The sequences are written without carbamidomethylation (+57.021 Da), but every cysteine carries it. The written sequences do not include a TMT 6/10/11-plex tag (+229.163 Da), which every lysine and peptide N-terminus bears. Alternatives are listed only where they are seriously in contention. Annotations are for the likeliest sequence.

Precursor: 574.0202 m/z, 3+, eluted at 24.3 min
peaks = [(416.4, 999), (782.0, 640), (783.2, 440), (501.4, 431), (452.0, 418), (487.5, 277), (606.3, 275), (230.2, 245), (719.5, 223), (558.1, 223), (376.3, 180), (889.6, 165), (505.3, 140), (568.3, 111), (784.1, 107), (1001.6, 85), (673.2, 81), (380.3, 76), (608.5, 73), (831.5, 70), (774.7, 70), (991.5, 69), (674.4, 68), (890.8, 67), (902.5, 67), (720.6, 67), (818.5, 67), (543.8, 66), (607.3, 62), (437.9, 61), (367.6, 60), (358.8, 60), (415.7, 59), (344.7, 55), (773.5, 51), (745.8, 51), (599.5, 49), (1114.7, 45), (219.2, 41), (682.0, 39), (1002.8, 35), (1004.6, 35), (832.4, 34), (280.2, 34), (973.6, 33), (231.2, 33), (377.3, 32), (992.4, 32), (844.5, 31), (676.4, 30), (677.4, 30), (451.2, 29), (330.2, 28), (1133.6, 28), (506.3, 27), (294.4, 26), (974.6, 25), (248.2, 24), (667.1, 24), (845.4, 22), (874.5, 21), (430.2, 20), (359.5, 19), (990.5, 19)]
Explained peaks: 376.3 y1 +K, 505.3 y2 +E, 606.3 y3 +T, 719.5 y4 +L, 818.5 y5 +V, 889.6 y6 +A, 1004.6 y7 +D, 1133.6 y8 +E, 358.8 b2(2+) +KE, 831.5 b3 +D, 416.4 b3(2+), 902.5 b4 +A, 452.0 b4(2+), 1001.6 b5 +V, 501.4 b5(2+), 1114.7 b6 +L, 558.1 b6(2+), 608.5 b7(2+) +T, 673.2 b8(2+) +E, 568.3 p-18(3+), 377.3 y1 13C, 506.3 y2 13C, 607.3 y3 13C, 720.6 y4 13C, 832.4 b3 13C, 890.8 y6 13C
Suggested sequence: KEDAVLTEK
Confidence in the match: near certain
Mods: only the fixed ones
Elemental formula: C68[13C]12H137N14[15N]3O23
Theoretical neutral mass: 1719.0387 Da
Error: +0.0 ppm
Matched intensity: 57%
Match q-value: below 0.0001
Protein match: Sulfhydryl oxidase 1 (Qsox1, Q8BND5)
Position in protein: 382-390
Organism: Mus musculus
Order not shown by the fragments: none

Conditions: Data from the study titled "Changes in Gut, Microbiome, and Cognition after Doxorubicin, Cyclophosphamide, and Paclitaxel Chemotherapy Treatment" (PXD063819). The origin of the sample is Mus musculus. The peptides come from proteins digested with trypsin. Spectra from Orbitrap Eclipse. The fragment scans are low resolution (about ±0.5 m/z).